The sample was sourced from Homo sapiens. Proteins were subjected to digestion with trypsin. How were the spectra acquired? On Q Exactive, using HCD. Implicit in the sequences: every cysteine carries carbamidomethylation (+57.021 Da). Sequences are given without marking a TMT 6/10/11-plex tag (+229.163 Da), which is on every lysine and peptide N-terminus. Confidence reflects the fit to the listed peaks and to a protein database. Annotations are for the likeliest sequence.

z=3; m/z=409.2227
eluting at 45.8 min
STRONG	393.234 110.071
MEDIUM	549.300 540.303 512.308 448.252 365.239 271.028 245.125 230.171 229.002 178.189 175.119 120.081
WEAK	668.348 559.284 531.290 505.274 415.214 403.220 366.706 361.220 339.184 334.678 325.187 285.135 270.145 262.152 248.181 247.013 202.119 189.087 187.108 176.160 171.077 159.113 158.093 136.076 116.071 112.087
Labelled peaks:
- y1 +R, 175.119
- y2 +S, 262.152
- y3 +V, 361.220
- y4 +S, 448.252
- y5 +T, 549.300
- b1 +Y, 393.234
- b2 +F, 540.303
- b3^2 +H, 339.184
- y1-NH3, 158.093
- y2-NH3, 245.125
- y5-H2O, 531.290
- y6-H2O, 668.348
- y6-H2O^2, 334.678
- a1, 365.239
- a2, 512.308
- precursor-H2O^3, 403.220
- internal SV-CO, 159.113
- internal TS-H2O, 171.077
- internal SV, 187.108
- internal TS, 189.087
- internal FH, 285.135
- imm H, 110.071
- imm R-NH3, 112.087
- imm F, 120.081
- imm Y, 136.076
- intact tag, 230.171
First choice: YFHTSVSR
Confidence in the match: very strong
Modifications: only the fixed ones | Precursor mass error: +0.7 ppm | Share of listed intensity explained: 84% | From protein: HLA class I histocompatibility antigen, alpha chain E (HLA-E, P13747) | Residues: 28-35 | Taxon: Homo sapiens